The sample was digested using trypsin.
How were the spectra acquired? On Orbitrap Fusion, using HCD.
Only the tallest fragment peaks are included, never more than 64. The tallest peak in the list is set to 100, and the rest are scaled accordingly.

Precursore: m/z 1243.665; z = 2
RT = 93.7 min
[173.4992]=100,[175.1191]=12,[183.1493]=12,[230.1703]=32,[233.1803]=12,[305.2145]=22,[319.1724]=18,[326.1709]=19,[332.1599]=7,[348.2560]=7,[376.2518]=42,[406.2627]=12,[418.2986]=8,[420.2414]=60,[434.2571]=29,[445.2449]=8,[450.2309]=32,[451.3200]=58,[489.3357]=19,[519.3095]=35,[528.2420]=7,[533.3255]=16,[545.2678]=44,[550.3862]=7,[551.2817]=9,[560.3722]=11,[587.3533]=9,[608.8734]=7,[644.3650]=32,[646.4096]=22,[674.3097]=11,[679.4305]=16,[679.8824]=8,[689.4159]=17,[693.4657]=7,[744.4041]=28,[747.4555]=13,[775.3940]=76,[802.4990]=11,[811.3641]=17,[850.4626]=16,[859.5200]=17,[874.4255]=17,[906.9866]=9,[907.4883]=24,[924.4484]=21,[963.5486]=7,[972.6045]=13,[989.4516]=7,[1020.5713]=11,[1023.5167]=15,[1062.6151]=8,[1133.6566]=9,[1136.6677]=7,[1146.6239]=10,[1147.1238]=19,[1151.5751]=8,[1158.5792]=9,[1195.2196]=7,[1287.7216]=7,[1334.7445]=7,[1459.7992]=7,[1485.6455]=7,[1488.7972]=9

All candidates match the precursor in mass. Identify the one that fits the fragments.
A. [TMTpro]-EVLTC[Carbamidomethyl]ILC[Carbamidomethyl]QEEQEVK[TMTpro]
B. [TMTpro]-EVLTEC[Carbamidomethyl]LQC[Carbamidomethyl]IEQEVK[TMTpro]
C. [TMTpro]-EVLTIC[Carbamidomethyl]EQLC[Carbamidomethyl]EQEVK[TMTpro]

A. Number of matched b and y ions: 10 for A, 7 for B and 8 for C.

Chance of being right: 0.99
Marked peaks: 451.3200 y(1), 434.2571 b(1), 907.4883 b(5), 646.4096 b(3), 305.2145 intact tag, 533.3255 b(2), 679.4305 y(3), 747.4555 b(4), 406.2627 a(1), 1020.5713 b(6), 1133.6566 b(7), 550.3862 y(2)